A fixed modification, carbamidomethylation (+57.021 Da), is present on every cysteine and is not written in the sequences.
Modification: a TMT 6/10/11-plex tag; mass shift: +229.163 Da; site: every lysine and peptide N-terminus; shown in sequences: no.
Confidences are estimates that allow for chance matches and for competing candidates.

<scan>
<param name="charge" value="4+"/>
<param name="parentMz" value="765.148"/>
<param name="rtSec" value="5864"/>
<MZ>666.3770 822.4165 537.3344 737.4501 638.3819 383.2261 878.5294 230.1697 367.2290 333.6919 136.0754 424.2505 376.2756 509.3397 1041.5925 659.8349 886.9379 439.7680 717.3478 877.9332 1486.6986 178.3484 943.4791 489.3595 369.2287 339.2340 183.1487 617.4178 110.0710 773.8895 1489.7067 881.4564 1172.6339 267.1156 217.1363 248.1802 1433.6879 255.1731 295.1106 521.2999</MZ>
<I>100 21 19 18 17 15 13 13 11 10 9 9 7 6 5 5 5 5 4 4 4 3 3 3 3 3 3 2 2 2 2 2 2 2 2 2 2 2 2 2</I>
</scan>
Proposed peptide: HGLEVIYMIEPIDEYCVQQLK, carrying a sodium ion in place of a proton (+21.982 Da) at an undetermined site
Reliability: 90%
Annotated peaks: 110.0710 imm(H); 136.0754 imm(Y); 230.1697 cleaved tag; 267.1156 int. YM-CO; 295.1106 int. YM; 333.6919 b4 2+; 339.2340 a1; 367.2290 b1; 376.2756 y1; 383.2261 b5 2+; 424.2505 b2; 439.7680 b6 2+; 489.3595 y2; 509.3397 a3; 521.2999 b7 2+; 537.3344 b3; 617.4178 y3; 638.3819 a4; 659.8349 y8 2+; 666.3770 b4; 717.3478 y9 2+; 773.8895 y10 2+; 822.4165 y11 2+; 877.9332 y12-H2O 2+; 878.5294 b6; 886.9379 y12 2+; 943.4791 y13 2+; 1041.5925 b7; 1172.6339 b8; 1433.6879 y9

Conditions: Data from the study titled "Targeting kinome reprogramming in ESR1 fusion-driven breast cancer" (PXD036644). Species in the dataset: Homo sapiens and Mus musculus. Recorded for this sample: material: patient-derived xenograft tumor; clinical group: ER-positive breast cancer; fraction: 04. The enzyme used for digestion was trypsin. The mass spectrometer used was LTQ Orbitrap, with HCD as the fragmentation method.